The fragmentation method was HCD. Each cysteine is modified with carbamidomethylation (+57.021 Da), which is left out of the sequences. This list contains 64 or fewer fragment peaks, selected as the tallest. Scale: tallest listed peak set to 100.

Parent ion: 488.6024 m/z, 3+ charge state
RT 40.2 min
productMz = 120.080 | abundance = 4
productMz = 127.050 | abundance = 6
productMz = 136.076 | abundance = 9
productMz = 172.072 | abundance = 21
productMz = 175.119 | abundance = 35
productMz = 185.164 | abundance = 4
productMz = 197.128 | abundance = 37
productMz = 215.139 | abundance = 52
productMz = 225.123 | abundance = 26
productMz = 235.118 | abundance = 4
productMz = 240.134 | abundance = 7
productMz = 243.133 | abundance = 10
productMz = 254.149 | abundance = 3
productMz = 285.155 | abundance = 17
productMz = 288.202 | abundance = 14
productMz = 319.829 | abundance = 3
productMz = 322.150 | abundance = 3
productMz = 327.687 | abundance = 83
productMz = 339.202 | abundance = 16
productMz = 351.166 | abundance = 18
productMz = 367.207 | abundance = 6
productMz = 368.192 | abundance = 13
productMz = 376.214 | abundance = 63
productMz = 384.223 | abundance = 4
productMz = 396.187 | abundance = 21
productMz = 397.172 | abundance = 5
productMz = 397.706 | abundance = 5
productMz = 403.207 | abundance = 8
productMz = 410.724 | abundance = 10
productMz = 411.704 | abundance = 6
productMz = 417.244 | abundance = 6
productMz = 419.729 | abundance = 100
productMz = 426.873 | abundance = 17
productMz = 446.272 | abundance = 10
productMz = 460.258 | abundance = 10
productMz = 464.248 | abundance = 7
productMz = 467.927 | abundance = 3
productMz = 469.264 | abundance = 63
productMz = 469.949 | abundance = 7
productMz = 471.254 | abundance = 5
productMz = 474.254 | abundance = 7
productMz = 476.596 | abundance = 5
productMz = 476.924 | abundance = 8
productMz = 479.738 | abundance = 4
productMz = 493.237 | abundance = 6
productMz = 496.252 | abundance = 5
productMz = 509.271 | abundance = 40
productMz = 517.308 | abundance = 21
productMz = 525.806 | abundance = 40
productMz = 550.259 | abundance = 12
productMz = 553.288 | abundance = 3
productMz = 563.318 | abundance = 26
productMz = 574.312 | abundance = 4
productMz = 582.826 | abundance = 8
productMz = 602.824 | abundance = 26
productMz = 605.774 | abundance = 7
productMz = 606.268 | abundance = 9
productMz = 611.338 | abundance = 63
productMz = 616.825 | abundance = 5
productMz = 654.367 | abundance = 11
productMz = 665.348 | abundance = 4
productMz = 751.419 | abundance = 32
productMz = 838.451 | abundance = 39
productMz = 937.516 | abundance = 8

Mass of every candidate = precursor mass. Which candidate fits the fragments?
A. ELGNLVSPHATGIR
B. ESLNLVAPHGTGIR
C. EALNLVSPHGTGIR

The answer is ELGNLVSPHATGIR, option A. Matched b and y ions stand at 17 for A, 3 for B and 3 for C.

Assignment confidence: firm, 99%
Ion assignments:
- 172.072: int. GN
- 175.119: y(1)
- 215.139: a(2)
- 225.123: b(2)-18
- 235.118: int. PH
- 243.133: b(2)
- 285.155: int. LGN
- 288.202: y(2)
- 322.150: int. SPH
- 327.687: y(6)^2+
- 367.207: y(7)-18^2+
- 376.214: y(7)^2+
- 384.223: int. GNLV
- 396.187: b(4)-18
- 397.172: b(4)-17
- 410.724: y(8)-18^2+
- 419.729: y(8)^2+
- 446.272: y(4)
- 460.258: y(9)-18^2+
- 469.264: y(9)^2+
- 474.254: b(9)^2+
- 509.271: b(5)-18
- 517.308: y(5)
- 525.806: y(10)^2+
- 574.312: y(11)-17^2+
- 582.826: y(11)^2+
- 602.824: y(12)-17^2+
- 611.338: y(12)^2+
- 654.367: y(6)
- 751.419: y(7)
- 838.451: y(8)
- 937.516: y(9)